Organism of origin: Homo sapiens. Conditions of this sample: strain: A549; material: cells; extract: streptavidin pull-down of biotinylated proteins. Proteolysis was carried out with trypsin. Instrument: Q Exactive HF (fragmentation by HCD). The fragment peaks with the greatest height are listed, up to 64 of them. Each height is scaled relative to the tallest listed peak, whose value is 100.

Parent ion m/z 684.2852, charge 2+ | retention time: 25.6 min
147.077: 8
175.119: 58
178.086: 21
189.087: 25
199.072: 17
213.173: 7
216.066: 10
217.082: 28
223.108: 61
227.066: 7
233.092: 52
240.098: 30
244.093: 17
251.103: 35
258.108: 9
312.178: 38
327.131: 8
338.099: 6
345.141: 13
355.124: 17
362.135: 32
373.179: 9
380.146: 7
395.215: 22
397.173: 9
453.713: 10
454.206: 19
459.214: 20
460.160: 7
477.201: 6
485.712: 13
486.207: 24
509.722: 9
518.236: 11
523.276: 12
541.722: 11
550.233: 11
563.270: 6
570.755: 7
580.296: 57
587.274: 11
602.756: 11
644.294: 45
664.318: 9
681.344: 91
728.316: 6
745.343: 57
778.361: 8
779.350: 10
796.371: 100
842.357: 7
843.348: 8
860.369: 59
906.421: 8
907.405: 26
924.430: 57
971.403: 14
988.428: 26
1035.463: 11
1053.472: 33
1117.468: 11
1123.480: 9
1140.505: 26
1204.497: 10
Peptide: YSEQDTGQM[Oxidation]HR
Certainty: 0.99
PTMs: oxidation on M9
Calculated monoisotopic mass: 1366.5572 Da
Explained intensity: 83%
Backbone bonds with an ion: 10 of 10
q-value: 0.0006
Protein match: Pyruvate carboxylase, mitochondrial (PC, P11498)
Position in protein: 67-77
Protein's organism: Homo sapiens
Cleavage: one end was not made by the enzyme
Stretches of unproven order: none
Marked peaks:
mz,ion
175.119,y1
189.087,internal SE-CO
199.072,internal SE-H2O
217.082,internal SE
223.108,a2
233.092,b2-H2O
240.098,internal EQ-H2O
244.093,internal QD
251.103,b2
258.108,internal EQ
312.178,y2
327.131,internal SEQ-H2O
345.141,internal SEQ
362.135,b3-H2O
373.179,y6(2+)
380.146,b3
395.215,y3-CH4SO
459.214,y3
485.712,y8-H2O(2+)
486.207,y8-NH3(2+)
523.276,y4-CH4SO
550.233,y9-H2O(2+)
570.755,y10-CH4SO(2+)
580.296,y5-CH4SO
587.274,y4
602.756,y10(2+)
644.294,y5
681.344,y6-CH4SO
728.316,y6-NH3
745.343,y6
796.371,y7-CH4SO
842.357,y7-H2O
843.348,y7-NH3
860.369,y7
924.430,y8-CH4SO
971.403,y8-NH3
988.428,y8
1053.472,y9-CH4SO
1117.468,y9
1140.505,y10-CH4SO
1204.497,y10